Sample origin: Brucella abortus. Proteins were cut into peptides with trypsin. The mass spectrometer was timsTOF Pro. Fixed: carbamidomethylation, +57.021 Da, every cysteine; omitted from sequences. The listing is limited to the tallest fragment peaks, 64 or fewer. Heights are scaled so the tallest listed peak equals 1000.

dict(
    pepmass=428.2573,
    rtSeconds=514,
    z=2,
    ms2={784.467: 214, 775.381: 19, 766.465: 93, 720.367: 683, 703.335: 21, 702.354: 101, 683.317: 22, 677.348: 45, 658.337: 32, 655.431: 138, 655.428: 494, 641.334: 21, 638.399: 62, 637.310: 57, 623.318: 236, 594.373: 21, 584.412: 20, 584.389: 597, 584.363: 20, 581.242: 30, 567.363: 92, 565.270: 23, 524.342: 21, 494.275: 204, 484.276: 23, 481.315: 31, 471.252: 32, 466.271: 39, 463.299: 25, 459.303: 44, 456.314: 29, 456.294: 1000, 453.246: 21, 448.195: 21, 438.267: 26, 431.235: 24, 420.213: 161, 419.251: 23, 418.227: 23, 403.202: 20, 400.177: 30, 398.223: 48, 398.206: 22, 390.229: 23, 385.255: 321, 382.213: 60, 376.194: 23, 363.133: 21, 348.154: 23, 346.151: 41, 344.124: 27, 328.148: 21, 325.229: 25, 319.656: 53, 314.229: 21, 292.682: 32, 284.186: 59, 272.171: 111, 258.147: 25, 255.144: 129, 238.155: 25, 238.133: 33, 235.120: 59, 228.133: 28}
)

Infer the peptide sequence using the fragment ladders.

The precursor ion (m/z 428.2573, charge 2+) has a neutral mass of 854.500 Da.

Take water plus a proton (19.018) as the start and read the y series from the C-terminus:
y2 272.171: +253.153 = maybe P + R; order not shown
y3 385.255: +113.084 = L/I
y4 456.294: +71.039 = A
y5 584.389: +128.095 = K
y6 655.428: +71.039 = A
y7 784.467: +129.039 = E
From the end of the y ladder to the whole peptide (MH+): 71.04 = A

Result: AEAKAL[gap 253.153], incomplete where a mass is shown. L = Leu or Ile.

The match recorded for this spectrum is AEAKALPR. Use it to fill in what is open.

253.153 = PR (calculated 253.154)
Total: 854.497 Da calculated, 854.500 Da from the precursor.

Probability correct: 0.99
Fragment matches: 272.171 -> y2, 385.255 -> y3, 456.294 -> y4, 584.389 -> y5, 655.428 -> y6, 784.467 -> y7, 471.252 -> b5, 255.144 -> y2-NH3, 567.363 -> y5-NH3, 284.186 -> y5-NH3^2, 638.399 -> y6-NH3, 766.465 -> y7-H2O, 382.213 -> b4-H2O, 453.246 -> b5-H2O, 419.251 -> precursor-H2O^2